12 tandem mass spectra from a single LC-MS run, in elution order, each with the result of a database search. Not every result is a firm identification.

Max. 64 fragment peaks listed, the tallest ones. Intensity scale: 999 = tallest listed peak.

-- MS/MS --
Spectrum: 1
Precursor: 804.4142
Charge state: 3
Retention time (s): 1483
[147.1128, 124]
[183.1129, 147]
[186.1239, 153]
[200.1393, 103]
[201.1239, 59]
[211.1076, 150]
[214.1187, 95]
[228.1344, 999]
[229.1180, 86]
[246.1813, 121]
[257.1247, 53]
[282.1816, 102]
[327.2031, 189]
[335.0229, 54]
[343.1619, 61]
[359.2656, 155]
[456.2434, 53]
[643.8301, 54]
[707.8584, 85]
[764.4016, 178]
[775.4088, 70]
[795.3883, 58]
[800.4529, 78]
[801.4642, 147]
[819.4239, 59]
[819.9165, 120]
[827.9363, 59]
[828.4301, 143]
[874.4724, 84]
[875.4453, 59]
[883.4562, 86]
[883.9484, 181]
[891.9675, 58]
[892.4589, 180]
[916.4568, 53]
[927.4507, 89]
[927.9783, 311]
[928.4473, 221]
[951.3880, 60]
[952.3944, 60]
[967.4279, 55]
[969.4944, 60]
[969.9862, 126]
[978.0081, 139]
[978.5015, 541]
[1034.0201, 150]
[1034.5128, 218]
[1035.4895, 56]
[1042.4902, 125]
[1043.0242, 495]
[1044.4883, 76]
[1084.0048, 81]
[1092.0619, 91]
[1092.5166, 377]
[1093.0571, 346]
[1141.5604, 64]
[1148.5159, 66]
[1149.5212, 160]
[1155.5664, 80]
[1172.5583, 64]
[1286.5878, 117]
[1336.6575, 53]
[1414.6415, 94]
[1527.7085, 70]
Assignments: y1 +K 147.1128, y2 +V 246.1813, y3 +I 359.2656, y7 801.4642, y11++ 643.8301, y12++ +Q 707.8584, y13++ +L 764.4016, y14++ +Q 828.4301, y15++ +Q 892.4589, y16++ +A 927.9783, y17++ +T 978.5015, y18++ +E 1043.0242, b2 +IN 228.1344, b3 +V 327.2031, b4 +E 456.2434, y10-NH3 1155.5664, y14-H2O++ 819.4239, y14-NH3++ 819.9165, y15-H2O++ 883.4562, y15-NH3++ 883.9484, y17-H2O++ 969.4944, y17-NH3++ 969.9862, y18-H2O++ 1034.0201, y18-NH3++ 1034.5128, b2-NH3 211.1076, a2 200.1393, int. NV-CO 186.1239, int. VE-CO 201.1239, int. NV 214.1187, int. VE 229.1180, int. QQ 257.1247, int. NVE 343.1619
Proposed sequence: INVETAQQLQNQQDNRGN[Deamidated]IVK - 70%; or INVETAQQLQNQQDN[Deamidated]RGNIVK - 25%

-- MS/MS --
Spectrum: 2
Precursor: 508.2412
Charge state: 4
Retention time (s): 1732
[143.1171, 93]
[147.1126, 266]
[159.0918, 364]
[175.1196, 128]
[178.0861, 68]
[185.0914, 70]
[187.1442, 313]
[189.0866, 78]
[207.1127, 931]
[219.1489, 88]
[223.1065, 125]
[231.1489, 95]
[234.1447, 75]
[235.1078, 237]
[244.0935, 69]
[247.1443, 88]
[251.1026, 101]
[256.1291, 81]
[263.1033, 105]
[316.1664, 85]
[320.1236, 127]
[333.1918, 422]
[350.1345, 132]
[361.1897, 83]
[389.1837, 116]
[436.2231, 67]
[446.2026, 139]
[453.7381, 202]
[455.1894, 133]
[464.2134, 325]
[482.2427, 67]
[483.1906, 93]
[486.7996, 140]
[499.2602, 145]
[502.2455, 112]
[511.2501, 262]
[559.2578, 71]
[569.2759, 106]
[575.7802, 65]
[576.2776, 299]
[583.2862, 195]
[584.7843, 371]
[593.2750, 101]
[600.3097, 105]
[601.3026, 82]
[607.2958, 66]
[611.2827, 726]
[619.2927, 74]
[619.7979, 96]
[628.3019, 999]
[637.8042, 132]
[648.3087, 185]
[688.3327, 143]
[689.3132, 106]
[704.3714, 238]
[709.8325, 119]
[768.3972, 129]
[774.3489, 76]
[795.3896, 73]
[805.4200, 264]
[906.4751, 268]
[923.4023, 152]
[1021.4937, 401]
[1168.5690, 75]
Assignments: y1 +K 147.1126, y2 +W 333.1918, y4 +NE 576.2776, y5 +K 704.3714, y6 +T 805.4200, y7 +T 906.4751, y7++ 453.7381, y8 +D 1021.4937, y8++ 511.2501, y9 +F 1168.5690, y9++ 584.7843, y10++ +S 628.3019, y11++ +Y 709.8325, b4 464.2134, b5 +F 611.2827, b6 +Y 774.3489, y2-NH3 316.1664, y3-NH3++ 223.1065, y8-H2O++ 502.2455, y9-H2O++ 575.7802, y10-H2O++ 619.2927, b3-H2O 389.1837, b4-H2O 446.2026, b5-H2O 593.2750, a5 583.2862, int. SF-CO 207.1127, int. SF 235.1078, int. NE 244.0935, int. YS 251.1026, int. FD 263.1033, int. N[Deamidated]GF 320.1236, int. SFD 350.1345, int. GFYS 455.1894, int. YN[Deamidated]GF 483.1906, imm W 159.0918, y10-H2O++ iso1 619.7979
Proposed sequence: KYN[Deamidated]GFYSFDTTKNEWK isolated at M+1 - 90%

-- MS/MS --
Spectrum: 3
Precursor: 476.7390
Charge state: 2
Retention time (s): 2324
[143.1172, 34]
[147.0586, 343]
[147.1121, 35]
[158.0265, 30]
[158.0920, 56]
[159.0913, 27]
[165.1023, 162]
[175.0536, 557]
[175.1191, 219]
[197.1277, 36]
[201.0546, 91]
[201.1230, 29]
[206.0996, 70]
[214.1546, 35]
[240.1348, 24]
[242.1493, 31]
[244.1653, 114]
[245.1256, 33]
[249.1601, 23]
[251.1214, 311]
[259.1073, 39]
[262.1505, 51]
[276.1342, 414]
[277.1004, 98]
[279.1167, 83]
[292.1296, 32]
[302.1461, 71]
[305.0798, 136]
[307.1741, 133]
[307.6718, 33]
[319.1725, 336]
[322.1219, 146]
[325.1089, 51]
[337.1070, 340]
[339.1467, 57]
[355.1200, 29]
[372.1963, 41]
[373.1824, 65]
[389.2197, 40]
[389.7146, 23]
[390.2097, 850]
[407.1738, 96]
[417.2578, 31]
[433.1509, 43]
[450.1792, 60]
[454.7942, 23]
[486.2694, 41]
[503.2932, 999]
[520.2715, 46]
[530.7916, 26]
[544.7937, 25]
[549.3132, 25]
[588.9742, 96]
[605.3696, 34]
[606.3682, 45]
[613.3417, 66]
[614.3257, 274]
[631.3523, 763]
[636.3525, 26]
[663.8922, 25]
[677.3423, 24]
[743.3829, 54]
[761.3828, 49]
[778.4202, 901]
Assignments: y1 +R 175.1191, y2 +S 262.1505, y3 +G 319.1725, y4 +A 390.2097, y5 +L 503.2932, y6 +Q 631.3523, y7 +F 778.4202, y7++ 389.7146, b1 +[Carbamyl]-M 175.0536, b2 +F 322.1219, b3 +Q 450.1792, y1-NH3 158.0920, y2-NH3 245.1256, y3-NH3 302.1461, y4-H2O 372.1963, y4-NH3 373.1824, y5-NH3 486.2694, y6-H2O 613.3417, y6-NH3 614.3257, y6-H2O++ 307.1741, b3-NH3 433.1509, a1 147.0586, int. QL-CO 214.1546, int. QL 242.1493, int. FQ 276.1342, int. FQL 389.2197
Proposed sequence: [Carbamyl]-MFQLAGSR - 90%

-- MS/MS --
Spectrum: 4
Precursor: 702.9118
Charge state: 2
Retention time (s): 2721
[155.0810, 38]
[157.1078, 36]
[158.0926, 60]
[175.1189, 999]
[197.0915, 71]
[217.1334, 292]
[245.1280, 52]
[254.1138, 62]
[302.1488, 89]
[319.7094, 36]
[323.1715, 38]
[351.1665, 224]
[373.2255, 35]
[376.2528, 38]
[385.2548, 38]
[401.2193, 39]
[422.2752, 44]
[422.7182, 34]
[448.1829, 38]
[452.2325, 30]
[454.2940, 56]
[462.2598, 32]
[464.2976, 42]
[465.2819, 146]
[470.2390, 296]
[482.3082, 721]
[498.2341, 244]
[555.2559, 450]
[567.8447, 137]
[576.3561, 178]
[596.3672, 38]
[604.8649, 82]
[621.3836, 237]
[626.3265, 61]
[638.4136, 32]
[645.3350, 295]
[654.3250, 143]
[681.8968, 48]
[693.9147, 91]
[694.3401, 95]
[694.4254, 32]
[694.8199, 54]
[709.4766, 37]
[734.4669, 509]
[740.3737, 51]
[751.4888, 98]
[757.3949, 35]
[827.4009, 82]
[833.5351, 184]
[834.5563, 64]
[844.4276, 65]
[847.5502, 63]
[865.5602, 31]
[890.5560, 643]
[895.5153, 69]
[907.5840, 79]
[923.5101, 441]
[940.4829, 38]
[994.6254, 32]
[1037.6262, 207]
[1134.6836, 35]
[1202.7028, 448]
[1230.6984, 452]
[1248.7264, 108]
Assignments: y1 +R 175.1189, y3 +PL 385.2548, y4 +P 482.3082, y5 +R 638.4136, y6 +I 751.4888, y6++ 376.2528, y8 +GV 907.5840, y8++ 454.2940, y10++ +PF 576.3561, y11++ +G 604.8649, b2 +VN[Ammonia-loss] 197.0915, b3 +G 254.1138, b4 +P 351.1665, b5 +F 498.2341, b6 +G 555.2559, b7 +V 654.3250, b9 +IR 923.5101, b9++ 462.2598, b12 +PPL 1230.6984, y1-H2O 157.1078, y1-NH3 158.0926, y4-H2O 464.2976, y4-NH3 465.2819, y5-NH3 621.3836, y6-NH3 734.4669, y7-NH3 833.5351, y8-NH3 890.5560, y9-NH3 1037.6262, y10-NH3 1134.6836, y10-NH3++ 567.8447, a4 323.1715, a5 470.2390, a7 626.3265, a9 895.5153, a12 1202.7028, int. GP 155.0810, int. PF-CO 217.1334, int. PF 245.1280, int. GPF 302.1488, int. PFGV 401.2193
Proposed sequence: VN[Ammonia-loss]GPFGVIRPPLR - 75%

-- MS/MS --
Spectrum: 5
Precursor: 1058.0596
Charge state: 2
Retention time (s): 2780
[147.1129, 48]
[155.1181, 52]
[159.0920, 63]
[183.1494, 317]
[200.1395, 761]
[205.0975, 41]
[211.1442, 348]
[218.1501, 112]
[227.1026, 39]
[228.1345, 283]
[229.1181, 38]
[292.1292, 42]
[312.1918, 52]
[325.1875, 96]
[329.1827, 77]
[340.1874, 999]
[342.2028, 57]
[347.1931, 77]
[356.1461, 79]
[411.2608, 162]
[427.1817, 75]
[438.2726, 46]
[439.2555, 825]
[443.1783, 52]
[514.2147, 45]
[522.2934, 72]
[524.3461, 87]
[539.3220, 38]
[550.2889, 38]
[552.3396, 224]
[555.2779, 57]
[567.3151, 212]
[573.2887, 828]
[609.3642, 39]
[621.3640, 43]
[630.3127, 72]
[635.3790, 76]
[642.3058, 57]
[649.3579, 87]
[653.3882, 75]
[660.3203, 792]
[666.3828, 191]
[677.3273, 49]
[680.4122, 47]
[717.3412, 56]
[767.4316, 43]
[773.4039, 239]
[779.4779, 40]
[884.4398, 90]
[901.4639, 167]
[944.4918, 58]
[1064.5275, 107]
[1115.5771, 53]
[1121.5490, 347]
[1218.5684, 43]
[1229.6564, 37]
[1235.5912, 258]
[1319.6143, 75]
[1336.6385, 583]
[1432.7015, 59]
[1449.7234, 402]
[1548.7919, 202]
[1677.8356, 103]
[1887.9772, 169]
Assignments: y1 +K 147.1129, y2 +A 218.1501, y3 +E 347.1931, y5 +PE 573.2887, y6 +S 660.3203, y7 +I 773.4039, y8 +Q 901.4639, y9 +Y 1064.5275, y10 +G 1121.5490, y11 +N 1235.5912, y12 +T 1336.6385, y13 +I 1449.7234, y14 +V 1548.7919, y15 +E 1677.8356, y17 +PL 1887.9772, y17++ 944.4918, b2 +[Carbamidomethyl]-GL 228.1345, b3 +P 325.1875, b4 +L 438.2726, b5 +E 567.3151, b6 +V 666.3828, y3-H2O 329.1827, y5-H2O 555.2779, y6-H2O 642.3058, y8-NH3 884.4398, y11-NH3 1218.5684, y12-NH3 1319.6143, y13-NH3 1432.7015, a2 200.1395, a5 539.3220, int. LP-CO 183.1494, int. LP 211.1442, int. PE 227.1026, int. EV 229.1181, int. YQ 292.1292, int. PLE 340.1874, int. LEV 342.2028, int. PEE 356.1461, int. PEEA 427.1817, int. PLEV 439.2555, int. SPEE 443.1783, int. PLEVI 552.3396, int. PLEVIT 653.3882
Proposed sequence: [Carbamidomethyl]-GLPLEVITNGYQISPEEAK - 50%

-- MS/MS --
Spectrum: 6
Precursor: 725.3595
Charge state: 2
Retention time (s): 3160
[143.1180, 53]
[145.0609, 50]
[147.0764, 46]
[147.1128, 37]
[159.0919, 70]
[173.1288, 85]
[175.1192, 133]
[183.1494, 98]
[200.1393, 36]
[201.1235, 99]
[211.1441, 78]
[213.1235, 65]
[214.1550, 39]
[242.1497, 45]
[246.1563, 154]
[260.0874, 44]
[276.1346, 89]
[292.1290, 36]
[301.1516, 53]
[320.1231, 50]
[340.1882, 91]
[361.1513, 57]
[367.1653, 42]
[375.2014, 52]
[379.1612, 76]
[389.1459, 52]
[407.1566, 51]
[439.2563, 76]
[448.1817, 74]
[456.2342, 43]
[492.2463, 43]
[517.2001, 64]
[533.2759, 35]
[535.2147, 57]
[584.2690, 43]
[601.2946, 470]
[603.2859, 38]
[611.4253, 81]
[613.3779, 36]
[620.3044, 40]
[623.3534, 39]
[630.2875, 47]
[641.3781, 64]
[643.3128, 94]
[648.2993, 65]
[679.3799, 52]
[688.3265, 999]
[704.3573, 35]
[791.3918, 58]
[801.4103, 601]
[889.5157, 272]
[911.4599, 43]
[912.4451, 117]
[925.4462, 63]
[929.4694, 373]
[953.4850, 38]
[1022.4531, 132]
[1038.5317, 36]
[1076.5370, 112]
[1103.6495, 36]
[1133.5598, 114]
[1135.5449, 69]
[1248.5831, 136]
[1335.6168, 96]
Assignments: y1 +R 175.1192, y6 801.4103, y11 1335.6168, b3 +LC[Carbamidomethyl]S 361.1513, b4 +S 448.1817, b5 +S 535.2147, b6 +L 648.2993, b5-H2O 517.2001, b6-H2O 630.2875, a6 620.3044
Proposed sequence: LC[Carbamidomethyl]SSSLKTSFYR isolated at M+1 - 65%; or LSC[Carbamidomethyl]SSLKTSFYR isolated at M+1 - 25%

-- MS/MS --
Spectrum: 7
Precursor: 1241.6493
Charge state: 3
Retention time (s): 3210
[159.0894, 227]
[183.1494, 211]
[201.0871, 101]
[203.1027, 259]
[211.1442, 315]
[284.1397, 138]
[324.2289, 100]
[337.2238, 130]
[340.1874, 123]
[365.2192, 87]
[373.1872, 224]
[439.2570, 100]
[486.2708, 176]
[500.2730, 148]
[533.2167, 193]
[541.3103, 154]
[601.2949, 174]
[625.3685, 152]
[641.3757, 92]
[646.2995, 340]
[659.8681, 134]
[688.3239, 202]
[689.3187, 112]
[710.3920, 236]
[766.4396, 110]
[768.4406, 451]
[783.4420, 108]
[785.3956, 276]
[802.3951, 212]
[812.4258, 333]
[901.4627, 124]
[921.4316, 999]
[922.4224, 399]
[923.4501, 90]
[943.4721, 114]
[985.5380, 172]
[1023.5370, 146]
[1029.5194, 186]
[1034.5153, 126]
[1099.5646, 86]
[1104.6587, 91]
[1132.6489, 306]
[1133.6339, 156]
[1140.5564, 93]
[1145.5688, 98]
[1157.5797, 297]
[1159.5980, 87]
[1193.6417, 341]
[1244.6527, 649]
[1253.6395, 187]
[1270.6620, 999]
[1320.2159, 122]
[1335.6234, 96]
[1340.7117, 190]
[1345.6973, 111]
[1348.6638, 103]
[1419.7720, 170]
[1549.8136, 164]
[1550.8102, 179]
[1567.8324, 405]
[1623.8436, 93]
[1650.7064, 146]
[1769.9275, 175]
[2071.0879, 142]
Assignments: y21++ 1193.6417, b5 500.2730, b13 1335.6234
Proposed sequence: AVLDTLTEAGYSNKTTTTRVM[Oxidation]IQSTNSSVLIDFK isolated at M+2 - 30%

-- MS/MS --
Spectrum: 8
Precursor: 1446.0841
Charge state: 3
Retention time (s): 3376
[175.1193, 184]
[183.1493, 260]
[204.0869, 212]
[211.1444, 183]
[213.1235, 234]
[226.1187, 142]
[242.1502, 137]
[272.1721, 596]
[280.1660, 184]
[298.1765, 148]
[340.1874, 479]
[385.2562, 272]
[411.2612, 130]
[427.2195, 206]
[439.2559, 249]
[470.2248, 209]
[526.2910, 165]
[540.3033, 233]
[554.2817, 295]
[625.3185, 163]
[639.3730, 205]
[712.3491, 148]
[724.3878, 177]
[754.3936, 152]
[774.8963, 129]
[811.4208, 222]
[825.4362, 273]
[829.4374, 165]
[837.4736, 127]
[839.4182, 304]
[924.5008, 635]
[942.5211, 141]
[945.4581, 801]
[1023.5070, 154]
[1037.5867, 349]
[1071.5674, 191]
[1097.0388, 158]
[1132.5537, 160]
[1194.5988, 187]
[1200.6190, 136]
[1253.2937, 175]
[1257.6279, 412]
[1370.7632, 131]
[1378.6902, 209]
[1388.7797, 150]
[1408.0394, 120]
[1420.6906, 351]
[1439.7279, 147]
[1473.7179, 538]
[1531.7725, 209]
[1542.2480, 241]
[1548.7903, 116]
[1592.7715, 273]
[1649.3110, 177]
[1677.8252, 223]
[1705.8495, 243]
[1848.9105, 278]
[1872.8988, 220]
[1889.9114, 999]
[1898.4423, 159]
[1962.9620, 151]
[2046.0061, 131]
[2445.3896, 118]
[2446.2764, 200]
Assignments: y1 +R 175.1193, y2 +P 272.1721, y3 +I 385.2562, y7 829.4374, y8 +I 942.5211, y9 +E 1071.5674, y11 +GE 1257.6279, y12 +Y 1420.6906, y13 +K 1548.7903, y13++ 774.8963, y14 +E 1677.8252, y14++ 839.4182, y16 +PD 1889.9114, y16++ 945.4581, y18 +GV 2046.0061, y18++ 1023.5070, y19++ +F 1097.0388, y20++ +A 1132.5537, y27++ 1473.7179, y28++ +H 1542.2480, y29++ +T 1592.7715, y30++ +L 1649.3110, y31++ +L 1705.8495, b3 +ISP 298.1765, b4 +I 411.2612, b5 +E 540.3033, b6 +V 639.3730, b7 +D 754.3936, b8 +A 825.4362, b9 +V 924.5008, b10 +L 1037.5867, b13 +LTH 1388.7797, y13-NH3 1531.7725, y16-NH3 1872.8988, b3-H2O 280.1660, b13-H2O 1370.7632, parent-NH3+++ 1439.7279, int. PI-CO 183.1493, int. PI 211.1444, int. PIE 340.1874, int. SPIE 427.2195, int. PIEV 439.2559, int. PDEK 470.2248, int. PIEVD 554.2817, int. PIEVDA 625.3185
Proposed sequence: ISPIEVDAVLLTHPDVSQGVAFGVPDEKYGEEINC[Carbamidomethyl]AVIPR isolated at M+2 - 99%

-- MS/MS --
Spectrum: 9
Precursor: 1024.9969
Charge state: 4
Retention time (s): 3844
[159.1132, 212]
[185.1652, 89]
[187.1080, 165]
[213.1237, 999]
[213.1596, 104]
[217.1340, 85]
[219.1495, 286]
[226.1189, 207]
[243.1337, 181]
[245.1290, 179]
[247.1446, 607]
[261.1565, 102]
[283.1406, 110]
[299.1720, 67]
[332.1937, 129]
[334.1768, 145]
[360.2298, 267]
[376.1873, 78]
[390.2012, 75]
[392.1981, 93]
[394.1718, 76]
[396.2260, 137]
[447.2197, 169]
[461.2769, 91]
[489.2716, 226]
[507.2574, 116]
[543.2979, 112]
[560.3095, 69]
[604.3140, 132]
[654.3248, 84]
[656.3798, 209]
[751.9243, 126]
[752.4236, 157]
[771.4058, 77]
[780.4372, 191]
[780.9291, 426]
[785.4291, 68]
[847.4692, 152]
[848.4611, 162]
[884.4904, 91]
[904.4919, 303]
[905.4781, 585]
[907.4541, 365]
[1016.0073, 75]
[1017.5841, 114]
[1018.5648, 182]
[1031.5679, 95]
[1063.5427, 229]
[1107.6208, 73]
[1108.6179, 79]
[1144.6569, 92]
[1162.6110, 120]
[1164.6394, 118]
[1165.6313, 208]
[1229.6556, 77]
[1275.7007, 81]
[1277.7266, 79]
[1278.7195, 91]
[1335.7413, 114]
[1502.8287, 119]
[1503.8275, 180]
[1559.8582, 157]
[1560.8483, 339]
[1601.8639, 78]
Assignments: y8 907.4541, y10 +GV 1063.5427, y11 +V 1162.6110, y12 +L 1275.7007, b2 +SV 187.1080, a2 159.1132
Proposed sequence: SVEC[Carbamidomethyl]TGSVQAMIQAFEC[Carbamidomethyl]VHDGWGVAVLVGVPSKDDAFK isolated at M+3 - 55%

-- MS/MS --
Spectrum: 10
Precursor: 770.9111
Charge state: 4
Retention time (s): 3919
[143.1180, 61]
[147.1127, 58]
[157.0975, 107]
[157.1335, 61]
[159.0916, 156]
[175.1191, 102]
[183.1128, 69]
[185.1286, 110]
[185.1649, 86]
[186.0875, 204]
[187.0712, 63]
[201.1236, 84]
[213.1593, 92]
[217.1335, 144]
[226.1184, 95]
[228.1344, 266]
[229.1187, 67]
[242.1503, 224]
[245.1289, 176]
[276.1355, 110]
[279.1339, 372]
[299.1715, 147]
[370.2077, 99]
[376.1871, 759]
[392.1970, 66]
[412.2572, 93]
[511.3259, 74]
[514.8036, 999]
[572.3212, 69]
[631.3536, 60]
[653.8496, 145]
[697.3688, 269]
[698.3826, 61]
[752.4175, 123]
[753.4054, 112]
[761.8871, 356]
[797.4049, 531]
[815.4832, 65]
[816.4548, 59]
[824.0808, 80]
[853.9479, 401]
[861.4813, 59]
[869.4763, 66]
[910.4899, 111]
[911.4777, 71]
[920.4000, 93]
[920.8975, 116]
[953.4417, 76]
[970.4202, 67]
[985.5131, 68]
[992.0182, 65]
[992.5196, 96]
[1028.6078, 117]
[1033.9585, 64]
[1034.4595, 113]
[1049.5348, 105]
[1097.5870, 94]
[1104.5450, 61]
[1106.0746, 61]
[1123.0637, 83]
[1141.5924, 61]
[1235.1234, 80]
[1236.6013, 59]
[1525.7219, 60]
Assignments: y1 +R 175.1191, y9 1028.6078, y9++ 514.8036, y10++ +D 572.3212, y11++ +Y 653.8496, y12++ +S 697.3688, y13++ +E 761.8871, y14++ +A 797.4049, y15++ +L 853.9479, y16++ +I 910.4899, y17++ +Y 992.0182, y18++ +D 1049.5348, y19++ +L 1106.0746, y20++ +A 1141.5924, b2 +GV 157.0975, b3 +A 228.1344, b5 +LA 412.2572, b6 +V 511.3259, b10 869.4763, b12 +LD 1097.5870, int. AL-CO 157.1335, int. VT-H2O 183.1128, int. AL 185.1286, int. DA 187.0712, int. VT 201.1236, int. LD 229.1187, y17++ iso1 992.5196
Proposed sequence: GVALAVTDAALDYILAESYDPVYGARPIR isolated at M+1 - 98%

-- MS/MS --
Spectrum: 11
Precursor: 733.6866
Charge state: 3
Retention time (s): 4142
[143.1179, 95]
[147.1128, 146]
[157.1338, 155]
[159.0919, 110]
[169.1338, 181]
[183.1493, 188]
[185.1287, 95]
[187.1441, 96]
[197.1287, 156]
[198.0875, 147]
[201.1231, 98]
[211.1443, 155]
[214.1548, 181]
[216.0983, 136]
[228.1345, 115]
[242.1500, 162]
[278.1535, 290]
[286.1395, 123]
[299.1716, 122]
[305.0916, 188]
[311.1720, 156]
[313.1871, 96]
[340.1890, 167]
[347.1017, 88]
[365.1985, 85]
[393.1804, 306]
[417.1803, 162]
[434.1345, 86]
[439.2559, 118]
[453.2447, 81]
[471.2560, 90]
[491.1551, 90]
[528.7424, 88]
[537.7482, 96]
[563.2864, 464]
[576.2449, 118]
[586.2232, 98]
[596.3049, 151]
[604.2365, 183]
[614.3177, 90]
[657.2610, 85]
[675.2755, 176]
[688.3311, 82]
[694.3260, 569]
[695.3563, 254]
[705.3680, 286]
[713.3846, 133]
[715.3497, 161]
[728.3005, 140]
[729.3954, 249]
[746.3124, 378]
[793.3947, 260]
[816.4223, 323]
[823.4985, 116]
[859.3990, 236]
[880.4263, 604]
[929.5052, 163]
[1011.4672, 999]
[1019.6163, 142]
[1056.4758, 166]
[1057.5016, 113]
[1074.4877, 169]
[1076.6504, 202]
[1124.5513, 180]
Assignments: y1 +K 147.1128, y2 +M 278.1535, y3 +D 393.1804, y5 +GI 563.2864, y6 +M 694.3260, y7 +V 793.3947, y8 +S 880.4263, y9 +M 1011.4672, y10 +I 1124.5513, b3 +SGC[Carbamidomethyl] 305.0916, b4 +E 434.1345, b5 +G 491.1551, b6 +I 604.2365, b7 +A 675.2755, b8 +A 746.3124, b9 +I 859.3990, b11 +NT 1074.4877, b6-H2O 586.2232, b7-H2O 657.2610, b8-H2O 728.3005, b11-H2O 1056.4758, a6 576.2449, int. IA-CO 157.1338, int. IA 185.1287, int. NT-H2O 198.0875, int. NT 216.0983, int. IN 228.1345, int. GIA 242.1500, int. GID 286.1395, int. AIN 299.1716, int. GIAA 313.1871, int. GC[Carbamidomethyl]E 347.1017, int. MGID 417.1803
Proposed sequence: SGC[Carbamidomethyl]EGIAAINTIMSVMGIDMK isolated at M+1 - 99%

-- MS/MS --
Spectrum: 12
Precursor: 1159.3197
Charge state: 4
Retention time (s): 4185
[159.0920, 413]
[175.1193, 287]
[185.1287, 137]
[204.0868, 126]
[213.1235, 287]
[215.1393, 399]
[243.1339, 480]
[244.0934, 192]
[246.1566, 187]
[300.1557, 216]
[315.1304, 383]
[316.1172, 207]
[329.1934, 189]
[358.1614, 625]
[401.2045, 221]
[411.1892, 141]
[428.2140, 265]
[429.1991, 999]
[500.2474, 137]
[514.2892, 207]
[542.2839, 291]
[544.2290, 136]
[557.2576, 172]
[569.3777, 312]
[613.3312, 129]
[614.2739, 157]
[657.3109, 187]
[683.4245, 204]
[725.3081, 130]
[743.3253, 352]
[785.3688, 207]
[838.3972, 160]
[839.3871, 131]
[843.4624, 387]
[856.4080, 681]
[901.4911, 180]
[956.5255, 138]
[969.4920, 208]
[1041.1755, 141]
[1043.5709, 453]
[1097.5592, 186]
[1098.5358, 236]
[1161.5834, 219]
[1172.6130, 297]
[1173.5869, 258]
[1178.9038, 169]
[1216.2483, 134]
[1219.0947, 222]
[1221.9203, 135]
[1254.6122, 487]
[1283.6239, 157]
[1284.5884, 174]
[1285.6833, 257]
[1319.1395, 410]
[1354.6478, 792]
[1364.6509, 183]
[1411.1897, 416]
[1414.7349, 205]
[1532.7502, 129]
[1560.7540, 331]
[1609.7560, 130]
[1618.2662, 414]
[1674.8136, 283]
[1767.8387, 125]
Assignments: y1 +R 175.1193, y2 +A 246.1566, y5 +PII 569.3777, y6 +N 683.4245, y9 +SLC[Carbamidomethyl] 1043.5709, y10 +E 1172.6130, y11 +L 1285.6833, y12 +E 1414.7349, y15++ +KMK 901.4911, y19++ 1161.5834, y20++ +D 1219.0947, y21++ +A 1254.6122, y22++ +E 1319.1395, y23++ +A 1354.6478, y24++ +L 1411.1897, y27++ +GNQ 1560.7540, y28++ +D 1618.2662, y29++ +L 1674.8136, y30++ +W 1767.8387, y30+++ 1178.9038, y31+++ +E 1221.9203, b2 +IE 243.1339, b3 +D 358.1614, b4 +A 429.1991, b5 +I 542.2839, b6 +D 657.3109, b7 +Q 785.3688, b8 +A 856.4080, b9 +I 969.4920, b10 +E 1098.5358, b28++ 1609.7560, b4-H2O 411.1892, b8-H2O 838.3972, b8-NH3 839.3871, a2 215.1393, a4 401.2045, a5 514.2892, int. AI 185.1287, int. DQ 244.0934, int. DAI 300.1557, int. DQA 315.1304, int. EDA 316.1172, int. AIDQ 428.2140, imm W 159.0920
Proposed sequence: IEDAIDQAIEWLDGNQLAEADEFEDKMKELESLC[Carbamidomethyl]NPIIAR isolated at M+2 - 99%

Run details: Derived from Arabidopsis thaliana. Experimental condition: strain: Columbia-0; material: germinating seeds; genotype: wild type; extract: total protein, chloroform/methanol precipitation, tryptic digest. Digested with trypsin. Mass spectrometer Q Exactive HF, fragmentation HCD.